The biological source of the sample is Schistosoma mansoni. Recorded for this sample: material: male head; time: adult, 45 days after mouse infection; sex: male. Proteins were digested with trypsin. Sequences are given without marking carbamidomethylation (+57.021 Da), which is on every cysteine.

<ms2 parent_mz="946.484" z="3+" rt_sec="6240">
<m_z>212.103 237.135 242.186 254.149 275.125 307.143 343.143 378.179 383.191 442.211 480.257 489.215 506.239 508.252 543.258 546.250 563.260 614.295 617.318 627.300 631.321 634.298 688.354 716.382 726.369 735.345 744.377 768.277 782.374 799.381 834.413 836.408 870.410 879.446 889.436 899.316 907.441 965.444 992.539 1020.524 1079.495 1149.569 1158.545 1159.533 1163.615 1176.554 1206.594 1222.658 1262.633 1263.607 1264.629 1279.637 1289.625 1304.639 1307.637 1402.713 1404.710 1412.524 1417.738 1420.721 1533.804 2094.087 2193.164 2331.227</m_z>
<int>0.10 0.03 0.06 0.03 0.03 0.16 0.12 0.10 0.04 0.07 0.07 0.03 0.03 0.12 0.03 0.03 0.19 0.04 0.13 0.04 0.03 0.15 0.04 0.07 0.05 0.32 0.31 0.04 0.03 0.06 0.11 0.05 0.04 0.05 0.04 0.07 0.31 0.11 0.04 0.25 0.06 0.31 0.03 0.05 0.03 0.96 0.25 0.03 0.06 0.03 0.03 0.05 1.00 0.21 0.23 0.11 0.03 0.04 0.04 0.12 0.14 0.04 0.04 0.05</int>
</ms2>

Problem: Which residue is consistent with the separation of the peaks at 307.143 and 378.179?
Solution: Gap 71.036: alanine (A), residue mass 71.037.

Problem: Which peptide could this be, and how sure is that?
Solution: ALADHHVYLEGTLLKPNMVTAGQACK
Confidence in the match: firm
Other contenders: none

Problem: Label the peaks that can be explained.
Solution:
212.103: int(PN)
237.135: int(HV)
242.186: int(LK)
275.125: int(HH)
307.143: y2
343.143: int(PNM)
378.179: y3
442.211: int(PNMV)
480.257: a5
489.215: y4-NH3
506.239: y4
508.252: b5
543.258: int(PNMVT)
563.260: y5
614.295: int(PNMVTA)
627.300: b6-H2O
634.298: y6
716.382: a7
726.369: b7-H2O
735.345: y7
744.377: b7
834.413: y8
879.446: a8
889.436: b8-H2O
907.441: b8
1020.524: b9
1079.495: y10
1149.569: b10
1158.545: y11-H2O
1159.533: y11-NH3
1176.554: y11
1206.594: b11
1279.637: a12
1289.625: b12-H2O
1304.639: y12
1307.637: b12
1402.713: b13-H2O
1417.738: y13
1420.721: b13
1533.804: b14
2094.087: y19

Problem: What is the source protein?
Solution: Fructose-bisphosphate aldolase (P53442), residues 216 to 241.

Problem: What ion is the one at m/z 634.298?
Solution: The peak at m/z 634.298 is y6: the last 6 residues (AGQACK), charge 1+.

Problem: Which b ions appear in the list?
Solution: b5, b7, b8, b9, b10, b11, b12, b13 and b14.

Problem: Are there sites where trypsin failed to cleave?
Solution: The peptide contains none.